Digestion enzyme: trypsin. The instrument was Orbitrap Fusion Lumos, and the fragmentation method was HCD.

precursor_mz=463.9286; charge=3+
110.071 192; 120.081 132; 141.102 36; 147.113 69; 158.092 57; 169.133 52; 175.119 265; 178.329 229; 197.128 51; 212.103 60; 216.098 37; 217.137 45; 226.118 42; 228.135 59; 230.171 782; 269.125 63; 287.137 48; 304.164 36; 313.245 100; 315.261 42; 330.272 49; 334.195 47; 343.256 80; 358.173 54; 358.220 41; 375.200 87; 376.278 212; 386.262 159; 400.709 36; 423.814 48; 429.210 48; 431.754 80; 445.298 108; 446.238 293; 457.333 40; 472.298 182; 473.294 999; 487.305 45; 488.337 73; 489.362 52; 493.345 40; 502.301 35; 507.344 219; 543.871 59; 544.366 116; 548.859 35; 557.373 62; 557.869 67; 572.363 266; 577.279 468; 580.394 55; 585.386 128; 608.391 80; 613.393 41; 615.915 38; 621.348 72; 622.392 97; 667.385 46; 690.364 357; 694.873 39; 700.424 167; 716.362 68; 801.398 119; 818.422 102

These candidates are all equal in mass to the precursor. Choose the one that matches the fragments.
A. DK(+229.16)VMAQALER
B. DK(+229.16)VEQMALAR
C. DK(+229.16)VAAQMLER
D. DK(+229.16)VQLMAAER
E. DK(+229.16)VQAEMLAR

D = DK(+229.16)VQLMAAER. The counts of b and y ions that match are 5 for A, 4 for B, 5 for C, 10 for D and 6 for E.

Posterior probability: 99%
What each peak is:
m/z 473.294: b2+
m/z 230.171: intact tag
m/z 577.279: y5+
m/z 690.364: y6+
m/z 446.238: y4+
m/z 572.363: b3+
m/z 175.119: y1+
m/z 700.424: b4+
m/z 801.398: y7-NH3+
m/z 544.366: a3+
m/z 445.298: a2+
m/z 818.422: y7+
m/z 375.200: y3+
m/z 228.135: internal VQ
m/z 158.092: y1-NH3+
m/z 358.173: y3-NH3+
m/z 429.210: y4-NH3+
m/z 287.137: y2-NH3+
m/z 457.333: internal K(+229.16)V
m/z 304.164: y2+
m/z 400.709: y7-H2O++